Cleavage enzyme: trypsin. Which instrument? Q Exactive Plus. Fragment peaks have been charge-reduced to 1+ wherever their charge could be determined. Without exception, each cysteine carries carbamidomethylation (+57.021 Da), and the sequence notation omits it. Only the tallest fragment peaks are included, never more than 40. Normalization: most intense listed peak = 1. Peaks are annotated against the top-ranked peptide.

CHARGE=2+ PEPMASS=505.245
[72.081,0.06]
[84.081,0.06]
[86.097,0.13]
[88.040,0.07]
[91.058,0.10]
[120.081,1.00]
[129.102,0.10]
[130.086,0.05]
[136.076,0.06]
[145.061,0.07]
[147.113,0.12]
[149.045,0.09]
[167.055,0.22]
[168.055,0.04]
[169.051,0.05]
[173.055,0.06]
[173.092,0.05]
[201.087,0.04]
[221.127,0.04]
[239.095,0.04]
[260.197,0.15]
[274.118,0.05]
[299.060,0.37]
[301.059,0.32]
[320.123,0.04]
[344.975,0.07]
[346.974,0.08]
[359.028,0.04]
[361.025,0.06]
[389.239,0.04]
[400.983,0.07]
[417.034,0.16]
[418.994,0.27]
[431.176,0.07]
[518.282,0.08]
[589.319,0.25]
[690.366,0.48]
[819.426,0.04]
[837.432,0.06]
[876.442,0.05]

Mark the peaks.
147.113 y1, 260.197 y2, 389.239 y3, 518.282 y4, 589.319 y5, 690.366 y6, 837.432 y7, 173.055 b2, 320.123 b3, 129.102 y1-H2O, 130.086 y1-NH3, 819.426 y7-H2O, 876.442 y8-H2O, 88.040 a1, 145.061 a2, 173.092 int(TA), 201.087 int(AE), 431.176 int(TAEE), 84.081 immonium K-NH3, 86.097 immonium L/I, 120.081 immonium F

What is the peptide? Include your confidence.
DGFTAEELK
Confidence: 0.99
Other possibilities: none close

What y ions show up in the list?
y1, y2, y3, y4, y5, y6 and y7.

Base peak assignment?
That's immonium F at m/z 120.081, in other words the immonium ion of phenylalanine.

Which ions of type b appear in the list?
b2 and b3.